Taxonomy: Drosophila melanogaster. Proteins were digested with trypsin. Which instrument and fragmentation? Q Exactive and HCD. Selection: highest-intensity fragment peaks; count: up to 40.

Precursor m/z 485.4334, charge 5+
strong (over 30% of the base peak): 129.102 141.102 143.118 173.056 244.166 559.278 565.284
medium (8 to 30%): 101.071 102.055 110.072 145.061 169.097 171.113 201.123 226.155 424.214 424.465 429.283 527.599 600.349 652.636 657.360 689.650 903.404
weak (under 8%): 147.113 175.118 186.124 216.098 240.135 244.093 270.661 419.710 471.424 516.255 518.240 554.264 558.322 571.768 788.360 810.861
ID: APAVEPTHSTDASQKDDDEGKPK, probable
Elemental formula: C100H159N29O41; Error: +2.4 ppm; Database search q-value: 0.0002; Observed mass: 2422.131 Da; Order not shown by the fragments: A1-P2, V4-E5, P6-Q14, G20-K21
What each peak is: 101.071 = Q immonium, 102.055 = E immonium, 110.072 = H immonium, 129.102 = y1-H2O, 141.102 = a2, 147.113 = y1, 169.097 = b2, 226.155 = y2-H2O, 240.135 = b3, 244.166 = y2, 270.661 = y5-H2O++, 429.283 = y4, 516.255 = y9++, 558.322 = y5, 571.768 = y10-NH3++, 652.636 = y18+++, 903.404 = y8